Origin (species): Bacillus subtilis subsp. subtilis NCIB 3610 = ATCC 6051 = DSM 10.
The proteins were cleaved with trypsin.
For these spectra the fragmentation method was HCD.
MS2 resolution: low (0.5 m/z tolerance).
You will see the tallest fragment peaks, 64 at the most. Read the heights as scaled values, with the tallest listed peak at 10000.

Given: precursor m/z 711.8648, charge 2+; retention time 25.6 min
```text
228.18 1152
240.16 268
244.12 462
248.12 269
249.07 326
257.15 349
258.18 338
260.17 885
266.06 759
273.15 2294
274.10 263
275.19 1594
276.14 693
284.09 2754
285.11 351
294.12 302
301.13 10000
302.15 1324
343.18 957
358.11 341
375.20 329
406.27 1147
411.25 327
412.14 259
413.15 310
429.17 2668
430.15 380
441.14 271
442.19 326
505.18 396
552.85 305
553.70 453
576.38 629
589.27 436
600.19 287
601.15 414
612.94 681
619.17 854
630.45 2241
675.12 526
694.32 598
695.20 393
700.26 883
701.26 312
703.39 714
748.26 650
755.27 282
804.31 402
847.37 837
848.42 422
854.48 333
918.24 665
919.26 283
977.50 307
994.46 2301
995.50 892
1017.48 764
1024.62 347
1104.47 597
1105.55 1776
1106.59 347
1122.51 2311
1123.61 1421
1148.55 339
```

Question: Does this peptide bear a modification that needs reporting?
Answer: No, none.

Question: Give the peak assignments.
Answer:
  275.19 y2
  406.27 y3
  505.18 y4
  619.17 y5
  847.37 y7
  994.46 y8
  1122.51 y9
  630.45 y10 2+
  301.13 b2
  429.17 b3
  804.31 b6
  1017.48 b8
  1148.55 b9
  257.15 y2-H2O
  977.50 y8-NH3
  1104.47 y9-H2O
  1105.55 y9-NH3
  284.09 b2-NH3
  411.25 b3-H2O
  273.15 a2
  430.15 b3 isotope
  848.42 y7 isotope
  995.50 y8 isotope
  1106.59 y9-NH3 isotope
  1123.61 y9 isotope

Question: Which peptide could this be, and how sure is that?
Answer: YHQFVENVMKK (99%)

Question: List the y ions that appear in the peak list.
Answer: y2, y3, y4, y5, y7, y8, y9 and y10.